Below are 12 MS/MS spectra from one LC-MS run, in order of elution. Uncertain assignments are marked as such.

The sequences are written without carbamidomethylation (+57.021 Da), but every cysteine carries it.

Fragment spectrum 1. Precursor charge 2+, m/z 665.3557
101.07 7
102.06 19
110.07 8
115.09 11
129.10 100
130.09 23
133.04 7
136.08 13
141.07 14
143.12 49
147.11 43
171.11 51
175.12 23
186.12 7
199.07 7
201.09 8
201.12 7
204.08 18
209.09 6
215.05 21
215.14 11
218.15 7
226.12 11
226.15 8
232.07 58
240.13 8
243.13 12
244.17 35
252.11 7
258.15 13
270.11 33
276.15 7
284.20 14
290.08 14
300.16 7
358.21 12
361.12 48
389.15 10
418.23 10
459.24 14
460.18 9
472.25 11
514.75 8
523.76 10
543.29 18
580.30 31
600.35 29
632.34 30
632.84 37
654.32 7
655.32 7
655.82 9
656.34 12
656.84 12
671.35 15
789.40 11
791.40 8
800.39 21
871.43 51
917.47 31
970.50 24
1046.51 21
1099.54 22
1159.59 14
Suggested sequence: AVLEGANKEAAEK 99%
Modifications: none | Elemental formula: C56H96N16O21 | Share of listed intensity explained: 39%
Peak identities:
- 102.06: imm E
- 129.10: y1-18
- 130.09: y1-17
- 143.12: a2
- 147.11: y1
- 171.11: b2
- 258.15: y2-18
- 276.15: y2
- 284.20: b3
- 300.16: internal-LEG
- 418.23: y4
- 459.24: y9(2+)
- 514.75: y10-18(2+)
- 523.76: y10(2+)
- 580.30: y11(2+)
- 656.84: parent-17(2+)
- 917.47: y9
- 1046.51: y10
- 1159.59: y11

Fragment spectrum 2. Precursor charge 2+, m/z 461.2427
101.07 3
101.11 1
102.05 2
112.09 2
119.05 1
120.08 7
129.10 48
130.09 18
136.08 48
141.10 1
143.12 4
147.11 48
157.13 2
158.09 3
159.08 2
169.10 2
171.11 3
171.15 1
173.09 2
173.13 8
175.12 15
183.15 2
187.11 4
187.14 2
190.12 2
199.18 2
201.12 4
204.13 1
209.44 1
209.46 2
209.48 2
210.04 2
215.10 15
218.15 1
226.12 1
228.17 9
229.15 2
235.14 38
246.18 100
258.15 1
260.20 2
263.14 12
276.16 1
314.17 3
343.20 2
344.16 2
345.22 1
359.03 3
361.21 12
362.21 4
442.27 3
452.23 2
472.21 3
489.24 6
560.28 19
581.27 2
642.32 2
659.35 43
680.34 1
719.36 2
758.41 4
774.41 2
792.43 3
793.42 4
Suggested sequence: no confident match

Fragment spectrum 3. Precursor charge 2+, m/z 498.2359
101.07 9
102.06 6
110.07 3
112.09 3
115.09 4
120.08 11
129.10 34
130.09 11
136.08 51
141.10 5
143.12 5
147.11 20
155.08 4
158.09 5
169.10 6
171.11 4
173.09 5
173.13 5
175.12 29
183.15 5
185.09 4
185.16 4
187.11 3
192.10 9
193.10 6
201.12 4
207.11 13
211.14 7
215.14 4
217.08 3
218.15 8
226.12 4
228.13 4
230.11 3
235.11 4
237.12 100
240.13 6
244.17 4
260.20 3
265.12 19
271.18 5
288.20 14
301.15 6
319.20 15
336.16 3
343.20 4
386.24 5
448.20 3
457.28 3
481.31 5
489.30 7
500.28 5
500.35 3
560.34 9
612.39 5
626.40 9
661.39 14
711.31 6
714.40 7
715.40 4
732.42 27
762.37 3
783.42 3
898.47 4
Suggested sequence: no reliable match

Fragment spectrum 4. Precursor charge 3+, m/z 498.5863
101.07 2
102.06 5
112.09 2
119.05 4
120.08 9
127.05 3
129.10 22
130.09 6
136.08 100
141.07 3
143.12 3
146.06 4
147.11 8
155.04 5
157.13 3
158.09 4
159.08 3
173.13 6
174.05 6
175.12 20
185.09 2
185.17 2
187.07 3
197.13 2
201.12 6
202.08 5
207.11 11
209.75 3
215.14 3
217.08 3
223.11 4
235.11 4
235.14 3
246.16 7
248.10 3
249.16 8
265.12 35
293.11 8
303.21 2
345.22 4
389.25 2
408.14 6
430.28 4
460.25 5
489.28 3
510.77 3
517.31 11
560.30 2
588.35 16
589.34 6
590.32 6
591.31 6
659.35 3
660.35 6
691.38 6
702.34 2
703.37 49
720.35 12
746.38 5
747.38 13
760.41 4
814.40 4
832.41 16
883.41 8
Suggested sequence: GDTTVTDLTTGEKR 90%
Modifications: none | Elemental formula: C60H104N18O26 | Share of listed intensity explained: 11%
Peak identities:
- 102.06: imm E
- 112.09: imm R-17
- 155.04: b2-18
- 158.09: y1-17
- 175.12: y1
- 303.21: y2
- 489.28: y4
- 510.77: y9(2+)
- 560.30: y10(2+)
- 590.32: y5
- 691.38: y6

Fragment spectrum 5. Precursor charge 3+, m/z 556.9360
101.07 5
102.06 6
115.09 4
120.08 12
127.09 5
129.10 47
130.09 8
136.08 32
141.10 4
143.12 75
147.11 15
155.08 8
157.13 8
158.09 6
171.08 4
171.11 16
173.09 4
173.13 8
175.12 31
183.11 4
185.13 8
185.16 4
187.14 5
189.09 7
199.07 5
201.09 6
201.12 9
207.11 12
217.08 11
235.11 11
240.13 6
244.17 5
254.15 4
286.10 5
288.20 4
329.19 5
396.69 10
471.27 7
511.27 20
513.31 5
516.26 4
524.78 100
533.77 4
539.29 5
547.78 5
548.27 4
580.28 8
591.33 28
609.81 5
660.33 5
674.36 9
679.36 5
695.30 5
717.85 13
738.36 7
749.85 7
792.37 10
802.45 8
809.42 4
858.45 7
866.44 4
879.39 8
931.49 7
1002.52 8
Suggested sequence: GIDTSEAEKM[Oxidation]PGVYR 90%
Modifications: oxidation on M10 | Elemental formula: C70H113N19O26S | Share of listed intensity explained: 33%
Peak identities:
- 102.06: imm E
- 136.08: imm Y
- 143.12: a2
- 158.09: y1-17
- 171.11: b2
- 175.12: y1
- 254.15: internal-PGV
- 533.77: y9(2+)
- 591.33: y5
- 674.36: y6-64
- 717.85: y13-64(2+)
- 738.36: y6
- 749.85: y13(2+)

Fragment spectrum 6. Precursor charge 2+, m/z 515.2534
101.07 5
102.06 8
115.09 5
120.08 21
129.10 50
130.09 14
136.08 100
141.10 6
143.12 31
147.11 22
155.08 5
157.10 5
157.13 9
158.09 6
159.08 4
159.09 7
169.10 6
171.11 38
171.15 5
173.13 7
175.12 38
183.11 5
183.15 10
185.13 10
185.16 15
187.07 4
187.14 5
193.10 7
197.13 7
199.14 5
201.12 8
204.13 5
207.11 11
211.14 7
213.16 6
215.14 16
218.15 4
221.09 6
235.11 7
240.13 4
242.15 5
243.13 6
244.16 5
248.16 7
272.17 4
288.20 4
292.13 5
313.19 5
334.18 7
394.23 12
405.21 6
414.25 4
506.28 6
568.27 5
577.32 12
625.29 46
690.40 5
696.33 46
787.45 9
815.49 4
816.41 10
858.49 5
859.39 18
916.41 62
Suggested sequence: IGYAGYTER 95%
Modifications: none | Elemental formula: C46H68N12O15 | Share of listed intensity explained: 54%
Peak identities:
- 102.06: imm E
- 136.08: imm Y
- 143.12: a2
- 158.09: y1-17
- 171.11: b2
- 175.12: y1
- 193.10: internal-GY-28
- 207.11: internal-YA-28
- 221.09: internal-GY
- 235.11: internal-YA
- 292.13: internal-GYA
- 334.18: b3
- 405.21: b4
- 568.27: y4
- 625.29: b6
- 696.33: y6
- 859.39: y7
- 916.41: y8

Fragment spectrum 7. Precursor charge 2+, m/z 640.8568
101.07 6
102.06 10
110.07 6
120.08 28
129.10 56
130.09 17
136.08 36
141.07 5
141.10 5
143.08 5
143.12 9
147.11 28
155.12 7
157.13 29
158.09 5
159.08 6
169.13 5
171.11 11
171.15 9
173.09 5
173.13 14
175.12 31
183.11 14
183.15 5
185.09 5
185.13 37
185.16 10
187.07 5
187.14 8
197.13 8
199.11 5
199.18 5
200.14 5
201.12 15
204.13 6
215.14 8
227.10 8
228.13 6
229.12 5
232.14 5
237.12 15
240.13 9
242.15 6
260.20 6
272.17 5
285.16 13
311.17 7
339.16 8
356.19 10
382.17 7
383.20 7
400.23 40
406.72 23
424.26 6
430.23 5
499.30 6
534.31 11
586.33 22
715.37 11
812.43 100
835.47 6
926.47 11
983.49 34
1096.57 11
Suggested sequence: IALGNPESVPAGR 90%
Modifications: none | Elemental formula: C55H93N17O18 | Share of listed intensity explained: 53%
Peak identities:
- 102.06: imm E
- 143.12: internal-LG-28
- 157.13: a2
- 158.09: y1-17
- 169.13: internal-VP-28
- 171.11: internal-LG
- 175.12: y1
- 185.13: b2
- 197.13: internal-VP
- 199.11: internal-PE-28
- 227.10: internal-PE
- 232.14: y2
- 242.15: internal-ALG
- 285.16: y6-17(2+)
- 356.19: internal-ALGN
- 383.20: y4-17
- 400.23: y4
- 406.72: y8(2+)
- 499.30: y5
- 586.33: y6
- 715.37: y7
- 812.43: y8
- 926.47: y9
- 983.49: y10
- 1096.57: y11

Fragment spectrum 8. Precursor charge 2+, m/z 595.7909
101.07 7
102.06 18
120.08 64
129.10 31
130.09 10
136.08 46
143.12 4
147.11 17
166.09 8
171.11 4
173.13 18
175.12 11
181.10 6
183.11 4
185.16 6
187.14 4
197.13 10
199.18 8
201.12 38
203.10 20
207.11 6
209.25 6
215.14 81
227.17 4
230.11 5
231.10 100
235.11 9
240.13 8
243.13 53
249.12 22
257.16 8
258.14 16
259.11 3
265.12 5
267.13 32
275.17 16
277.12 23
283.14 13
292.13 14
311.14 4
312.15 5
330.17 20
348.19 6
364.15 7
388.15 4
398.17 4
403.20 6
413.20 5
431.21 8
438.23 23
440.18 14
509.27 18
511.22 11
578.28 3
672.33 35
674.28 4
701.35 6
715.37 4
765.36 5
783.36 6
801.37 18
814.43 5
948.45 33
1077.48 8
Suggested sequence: LEFEYAYQK 99%
Modifications: none | Elemental formula: C57H79N11O17 | Share of listed intensity explained: 61%
Peak identities:
- 101.07: imm Q
- 102.06: imm E
- 120.08: imm F
- 129.10: y1-18
- 130.09: y1-17
- 136.08: imm Y
- 147.11: y1
- 207.11: internal-YA-28
- 215.14: a2
- 235.11: internal-YA
- 243.13: b2
- 249.12: internal-EF-28
- 257.16: y2-18
- 258.14: y2-17
- 259.11: internal-EF-18
- 275.17: y2
- 277.12: internal-EF
- 292.13: internal-YQ
- 364.15: internal-EYA
- 438.23: y3
- 440.18: internal-FEY
- 509.27: y4
- 511.22: internal-FEYA
- 672.33: y5
- 783.36: y6-18
- 801.37: y6
- 948.45: y7
- 1077.48: y8

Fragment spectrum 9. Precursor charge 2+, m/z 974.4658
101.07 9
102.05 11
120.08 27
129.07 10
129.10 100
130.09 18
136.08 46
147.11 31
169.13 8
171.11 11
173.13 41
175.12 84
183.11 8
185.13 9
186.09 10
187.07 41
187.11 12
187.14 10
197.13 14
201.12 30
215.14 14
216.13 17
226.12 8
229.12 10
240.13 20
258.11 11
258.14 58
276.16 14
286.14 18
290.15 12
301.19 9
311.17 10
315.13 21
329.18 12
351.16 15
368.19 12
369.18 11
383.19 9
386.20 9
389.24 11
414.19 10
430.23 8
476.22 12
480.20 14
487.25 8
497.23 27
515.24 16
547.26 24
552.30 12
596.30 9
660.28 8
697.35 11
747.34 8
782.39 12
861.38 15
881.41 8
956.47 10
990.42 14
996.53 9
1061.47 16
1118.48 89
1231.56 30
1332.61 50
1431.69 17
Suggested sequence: VSKDDDYETLTEYIEK 90%
Modifications: none | Elemental formula: C85H130N18O34 | Share of listed intensity explained: 28%
Peak identities:
- 102.05: imm E
- 129.10: y1-18
- 130.09: y1-17
- 136.08: imm Y
- 147.11: y1
- 187.11: b2
- 258.14: y2-18
- 276.16: y2
- 389.24: y3
- 430.23: b4
- 552.30: y4
- 660.28: b6
- 782.39: y6
- 881.41: y14(2+)
- 996.53: y8

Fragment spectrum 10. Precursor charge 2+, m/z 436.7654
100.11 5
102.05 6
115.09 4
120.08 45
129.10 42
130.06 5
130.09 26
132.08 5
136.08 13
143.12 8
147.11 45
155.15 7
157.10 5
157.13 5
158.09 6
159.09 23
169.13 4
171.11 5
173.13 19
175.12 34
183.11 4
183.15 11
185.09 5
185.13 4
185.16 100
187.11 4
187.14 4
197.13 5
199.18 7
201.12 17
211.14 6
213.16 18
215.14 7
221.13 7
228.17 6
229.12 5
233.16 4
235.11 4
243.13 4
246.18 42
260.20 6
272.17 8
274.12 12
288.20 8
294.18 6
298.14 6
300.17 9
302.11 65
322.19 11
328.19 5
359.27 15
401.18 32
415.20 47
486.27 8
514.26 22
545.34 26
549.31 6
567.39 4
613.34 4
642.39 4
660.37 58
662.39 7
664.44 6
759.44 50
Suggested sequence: IVDWLVK 90%
Modifications: none | Elemental formula: C43H69N9O10 | Share of listed intensity explained: 65%
Peak identities:
- 129.10: y1-18
- 130.09: y1-17
- 147.11: y1
- 159.09: imm W
- 185.16: a2
- 213.16: b2
- 228.17: y2-18
- 246.18: y2
- 272.17: internal-WL-28
- 274.12: internal-DW-28
- 300.17: internal-WL
- 302.11: internal-DW
- 328.19: b3
- 401.18: internal-VDW
- 415.20: internal-DWL
- 486.27: a4
- 514.26: b4
- 545.34: y4
- 660.37: y5
- 759.44: y6

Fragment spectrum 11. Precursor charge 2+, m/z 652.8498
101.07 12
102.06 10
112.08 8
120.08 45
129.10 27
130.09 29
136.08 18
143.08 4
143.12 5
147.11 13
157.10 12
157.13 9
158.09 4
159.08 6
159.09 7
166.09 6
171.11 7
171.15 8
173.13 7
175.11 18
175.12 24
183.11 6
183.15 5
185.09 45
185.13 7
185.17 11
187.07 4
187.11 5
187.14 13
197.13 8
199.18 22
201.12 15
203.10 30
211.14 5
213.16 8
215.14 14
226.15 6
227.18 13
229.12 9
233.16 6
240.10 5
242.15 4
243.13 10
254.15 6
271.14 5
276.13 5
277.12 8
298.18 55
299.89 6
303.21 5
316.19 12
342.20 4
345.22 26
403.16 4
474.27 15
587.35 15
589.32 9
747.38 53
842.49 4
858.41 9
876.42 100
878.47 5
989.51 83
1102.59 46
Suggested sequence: TTLLECLEGLR 99%
Modifications: only the fixed ones | Elemental formula: C55H97N15O19S | Share of listed intensity explained: 65%
Peak identities:
- 102.06: imm E
- 143.12: internal-GL-28
- 158.09: y1-17
- 159.08: internal-EG-28
- 171.11: internal-GL
- 175.11: a2
- 175.12: y1
- 185.09: b2-18
- 187.07: internal-EG
- 187.14: internal-TL-28
- 197.13: internal-TL-18
- 199.18: internal-LL-28
- 203.10: b2
- 215.14: internal-TL
- 227.18: internal-LL
- 243.13: internal-LE
- 298.18: b3-18
- 316.19: b3
- 345.22: y3
- 403.16: internal-LEC
- 474.27: y4
- 587.35: y5
- 747.38: y6
- 858.41: y7-18
- 876.42: y7
- 989.51: y8
- 1102.59: y9

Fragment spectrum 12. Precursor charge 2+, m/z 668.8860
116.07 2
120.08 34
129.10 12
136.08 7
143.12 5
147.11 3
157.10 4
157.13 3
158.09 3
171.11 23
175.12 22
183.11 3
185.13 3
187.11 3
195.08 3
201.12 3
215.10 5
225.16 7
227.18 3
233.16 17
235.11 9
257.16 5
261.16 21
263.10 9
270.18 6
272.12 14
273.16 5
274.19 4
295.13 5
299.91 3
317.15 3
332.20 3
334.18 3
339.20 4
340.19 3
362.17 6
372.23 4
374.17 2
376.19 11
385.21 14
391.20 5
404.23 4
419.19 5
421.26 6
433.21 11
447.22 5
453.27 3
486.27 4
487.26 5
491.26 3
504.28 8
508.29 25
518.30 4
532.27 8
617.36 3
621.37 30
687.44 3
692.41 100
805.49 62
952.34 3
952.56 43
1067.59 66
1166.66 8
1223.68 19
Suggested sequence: LGVDFIALSFVR 99%
Modifications: none | Elemental formula: C64H101N15O16 | Share of listed intensity explained: 87%
Peak identities:
- 120.08: imm F
- 129.10: internal-GV-28
- 143.12: a2
- 157.10: internal-GV
- 157.13: internal-IA-28
- 158.09: y1-17
- 171.11: b2
- 175.12: y1
- 183.11: internal-LS-18
- 185.13: internal-IA
- 187.11: internal-VD-28
- 201.12: internal-LS
- 215.10: internal-VD
- 233.16: internal-FI-28
- 235.11: internal-SF
- 257.16: y2-17
- 261.16: internal-FI
- 263.10: internal-DF
- 270.18: b3
- 272.12: internal-GVD
- 274.19: y2
- 332.20: internal-FIA
- 334.18: internal-SFV
- 362.17: internal-VDF
- 376.19: internal-DFI
- 385.21: b4
- 404.23: y3-17
- 419.19: internal-GVDF
- 421.26: y3
- 447.22: internal-DFIA
- 491.26: y4-17
- 504.28: a5
- 508.29: y4
- 532.27: b5
- 621.37: y5
- 692.41: y6
- 805.49: y7
- 952.56: y8
- 1067.59: y9
- 1166.66: y10
- 1223.68: y11

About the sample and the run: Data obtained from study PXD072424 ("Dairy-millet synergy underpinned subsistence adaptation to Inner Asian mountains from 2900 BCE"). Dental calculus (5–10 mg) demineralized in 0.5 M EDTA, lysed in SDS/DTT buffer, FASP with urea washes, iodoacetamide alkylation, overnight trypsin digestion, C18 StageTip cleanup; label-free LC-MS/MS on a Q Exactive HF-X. Conditions of this sample: organism: Homo sapiens; material: dental calculus; extract: EDTA demineralization, FASP tryptic digest. Digestion enzyme: trypsin.